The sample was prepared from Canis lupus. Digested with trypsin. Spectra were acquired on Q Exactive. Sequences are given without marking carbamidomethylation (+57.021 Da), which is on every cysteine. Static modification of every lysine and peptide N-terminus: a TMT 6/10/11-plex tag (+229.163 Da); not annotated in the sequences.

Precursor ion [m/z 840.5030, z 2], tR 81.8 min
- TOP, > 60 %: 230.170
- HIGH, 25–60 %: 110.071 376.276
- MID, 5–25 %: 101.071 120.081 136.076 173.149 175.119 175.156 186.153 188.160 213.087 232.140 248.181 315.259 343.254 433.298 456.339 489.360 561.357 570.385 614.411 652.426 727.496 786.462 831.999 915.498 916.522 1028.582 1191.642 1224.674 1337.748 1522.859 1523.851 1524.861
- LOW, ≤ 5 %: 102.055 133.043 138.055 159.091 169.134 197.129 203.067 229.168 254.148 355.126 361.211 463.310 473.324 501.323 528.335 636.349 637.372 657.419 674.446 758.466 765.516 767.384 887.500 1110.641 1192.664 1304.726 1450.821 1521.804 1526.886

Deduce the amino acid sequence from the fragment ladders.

From precursor m/z 840.5030 and charge 2+, the neutral mass comes to 1678.991 Da.

y-ion series, C-terminus onward, starting at 19.018 (water plus a proton):
y1 376.276: +357.258 = K(+229.16)
y2 489.360: +113.084 = L/I
y3 652.426: +163.066 = Y
y4 765.516: +113.090 = L/I
y? 1110.641: +345.125 = a stretch of undetermined residues
y? 1224.674: +114.033 = N
y? 1337.748: +113.074 = L/I
MH+ minus the last y ion: 342.25 = L/I with the terminal +229.16

b ladder, starting at 1.007 for a proton, read from the N-terminus:
b1 343.254: +342.247 = L/I with the terminal +229.16
b2 456.339: +113.085 = L/I
b3 570.385: +114.046 = N
b4 657.419: +87.034 = S
b5 786.462: +129.043 = E
b6 915.498: +129.036 = E
b7 1028.582: +113.084 = L/I
b8 1191.642: +163.060 = Y
b9 1304.726: +113.084 = L/I
From the last b ion to the whole peptide (MH+ - H2O): 357.26 = K(+229.16)

Matched peptide: ILNSEELYIK. Calculated mass: 1678.991 Da. Telling L from I takes more than these masses.

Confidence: near certain
Interpreted peaks: imm(E) at 102.055; imm(Y) at 136.076; cleaved tag at 230.170; a1+ at 315.259; b1+ at 343.254; y1+ at 376.276; b2+ at 456.339; y2+ at 489.360; b3+ at 570.385; y3+ at 652.426; b4+ at 657.419; a5+ at 758.466; y4+ at 765.516; b5+ at 786.462; precursor-NH3++ at 831.999; a6+ at 887.500; b6+ at 915.498; b7+ at 1028.582; y7+ at 1110.641; b8+ at 1191.642; y8+ at 1224.674; b9+ at 1304.726; y9+ at 1337.748